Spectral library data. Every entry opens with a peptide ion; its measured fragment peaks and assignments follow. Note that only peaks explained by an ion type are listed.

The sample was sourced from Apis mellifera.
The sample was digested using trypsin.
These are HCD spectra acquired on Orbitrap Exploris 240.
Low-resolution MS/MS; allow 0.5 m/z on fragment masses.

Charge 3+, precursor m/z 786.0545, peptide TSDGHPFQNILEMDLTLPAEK
258.26,"10" y_2-H2O
276.32,"13" y_2
298.33,"17" b_6(2+)
347.34,"7" y_3
426.40,"9" y_4-H2O
444.36,"100" y_4
445.32,"28" y_4 isotope
470.30,"16" a_5
492.80,"9" b_9(2+)
498.32,"17" b_5
557.48,"16" y_5
558.43,"7" y_5 isotope
658.48,"15" y_6
659.50,"7" y_6 isotope
771.55,"10" y_7
870.51,"11" b_8
871.48,"6" b_8 isotope
886.60,"12" y_8
887.58,"8" y_8 isotope
984.56,"35" b_9
985.53,"24" b_9 isotope
1017.64,"8" y_9
1097.62,"17" b_10
1098.62,"12" b_10 isotope
1146.71,"8" y_10
1147.64,"7" y_10 isotope
How sure: near certain, 99%

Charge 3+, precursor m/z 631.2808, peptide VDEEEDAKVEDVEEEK
147.21,"57" y_1
187.17,"99" a_2
215.16,"100" b_2
276.23,"64" y_2
344.21,"31" b_3
405.25,"33" y_3
473.26,"18" b_4
534.30,"31" y_4
633.38,"40" y_5
748.43,"25" y_6
877.46,"43" y_7
976.57,"52" y_8
1104.63,"19" y_9
How sure: near certain, 99%

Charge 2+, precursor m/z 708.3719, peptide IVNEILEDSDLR
175.16,"40" y_1
185.19,"82" a_2
213.21,"39" b_2
288.28,"100" y_2
327.21,"27" b_3
456.22,"16" b_4
490.35,"26" y_4
734.41,"23" y_6
847.48,"34" y_7
960.59,"16" y_8
How sure: near certain, 99%